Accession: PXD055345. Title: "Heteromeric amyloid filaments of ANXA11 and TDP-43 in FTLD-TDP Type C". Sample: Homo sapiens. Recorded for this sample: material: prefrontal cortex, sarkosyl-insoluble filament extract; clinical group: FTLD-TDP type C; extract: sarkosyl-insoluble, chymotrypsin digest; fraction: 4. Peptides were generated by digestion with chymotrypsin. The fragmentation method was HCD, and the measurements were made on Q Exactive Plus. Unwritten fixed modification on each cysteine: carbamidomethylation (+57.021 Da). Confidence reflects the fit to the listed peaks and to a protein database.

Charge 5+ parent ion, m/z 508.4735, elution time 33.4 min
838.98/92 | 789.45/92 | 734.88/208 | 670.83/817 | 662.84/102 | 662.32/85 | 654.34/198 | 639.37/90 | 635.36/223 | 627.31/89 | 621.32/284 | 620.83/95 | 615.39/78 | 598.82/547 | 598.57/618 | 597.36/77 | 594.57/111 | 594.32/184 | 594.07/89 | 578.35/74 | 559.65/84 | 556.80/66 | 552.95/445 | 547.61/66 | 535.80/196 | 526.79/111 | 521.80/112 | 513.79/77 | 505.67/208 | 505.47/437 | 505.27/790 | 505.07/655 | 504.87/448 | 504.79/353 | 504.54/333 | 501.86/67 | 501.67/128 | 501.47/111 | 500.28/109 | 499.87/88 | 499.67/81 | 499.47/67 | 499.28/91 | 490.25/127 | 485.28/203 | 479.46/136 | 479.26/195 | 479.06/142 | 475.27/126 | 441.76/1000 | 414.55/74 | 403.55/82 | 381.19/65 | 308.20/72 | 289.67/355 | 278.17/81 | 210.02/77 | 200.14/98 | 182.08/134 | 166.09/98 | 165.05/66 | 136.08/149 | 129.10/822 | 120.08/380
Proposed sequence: RRLEVLDSTKSSRESSEARKGF (fairly high)
Chemical formula: C105H180N36O37
Calculated mass: 2537.3310 Da
Precursor mass error: +0.0 ppm
Matched intensity: 51%
Cleavages seen: 8 of 21
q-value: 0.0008
Taxon: Homo sapiens
Ions assigned:
- 120.08: Imm-F
- 166.09: y1
- 278.17: b4 2+
- 289.67: y5 2+
- 441.76: b7 2+
- 485.28: b8 2+
- 490.25: y13 3+
- 504.87: precursor-H2O 5+
- 505.07: precursor-NH3 5+
- 505.27: precursor-NH3 5+ 13C
- 505.47: precursor-NH3 5+ 13C2
- 505.67: precursor-NH3 5+ 13C3
- 526.79: b9-H2O 2+
- 535.80: b9 2+
- 552.95: y15 3+
- 578.35: y5
- 627.31: y11 2+
- 654.34: b17 3+
- 662.32: y12-NH3 2+
- 670.83: y12 2+
- 734.88: y13 2+